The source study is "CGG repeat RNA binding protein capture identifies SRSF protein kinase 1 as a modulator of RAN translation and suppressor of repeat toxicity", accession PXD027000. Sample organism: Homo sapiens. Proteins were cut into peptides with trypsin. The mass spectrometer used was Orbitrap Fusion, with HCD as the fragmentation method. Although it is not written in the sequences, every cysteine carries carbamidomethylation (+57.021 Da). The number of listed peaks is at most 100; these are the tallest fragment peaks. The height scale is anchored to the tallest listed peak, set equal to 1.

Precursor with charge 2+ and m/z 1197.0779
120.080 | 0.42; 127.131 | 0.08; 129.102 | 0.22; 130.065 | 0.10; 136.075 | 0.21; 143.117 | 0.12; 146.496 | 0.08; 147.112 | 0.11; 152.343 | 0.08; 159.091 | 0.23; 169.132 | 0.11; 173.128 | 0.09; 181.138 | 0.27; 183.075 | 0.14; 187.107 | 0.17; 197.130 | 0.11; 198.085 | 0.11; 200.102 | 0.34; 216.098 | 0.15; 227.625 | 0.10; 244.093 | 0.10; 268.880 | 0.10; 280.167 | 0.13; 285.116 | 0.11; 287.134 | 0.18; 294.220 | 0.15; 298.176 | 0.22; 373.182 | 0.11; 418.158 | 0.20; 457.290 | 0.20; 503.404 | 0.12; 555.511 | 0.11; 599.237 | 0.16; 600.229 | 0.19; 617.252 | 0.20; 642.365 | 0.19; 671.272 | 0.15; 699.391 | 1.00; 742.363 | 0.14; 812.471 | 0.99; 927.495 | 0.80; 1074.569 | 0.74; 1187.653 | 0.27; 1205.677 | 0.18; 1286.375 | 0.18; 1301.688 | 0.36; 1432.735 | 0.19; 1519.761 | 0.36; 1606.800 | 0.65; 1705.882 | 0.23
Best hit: AQSSQDAVSSMNLFDLGGQYLR[+6.0201]
Match probability: 0.99
Molecular formula: C95[13C]6H159N29O36S; Cleavages seen: 17 of 21; Protein match: Poly(U)-binding-splicing factor PUF60 (PUF60, Q9UHX1); Position in protein: 277-298; Taxon: Homo sapiens; Neutral mass: 2392.141 Da; Residues whose order the peaks leave open: A1-Q2, S4-D6, G18-Q19
What each peak is:
181.138: y1
294.220: y2
457.290: y3
642.365: y5
699.391: y6
812.471: y7
927.495: y8
1074.569: y9
1187.653: y10
1301.688: y11
1432.735: y12
1519.761: y13
1606.800: y14
1705.882: y15
200.102: b2
287.134: b3
617.252: b6
183.075: b2-NH3
599.237: b6-H2O
600.229: b6-NH3
671.272: b7-NH3
187.107: internal VS
198.085: internal QS-H2O
216.098: internal QS
244.093: internal QD
418.158: internal SSQD
120.080: imm. F
136.075: imm. Y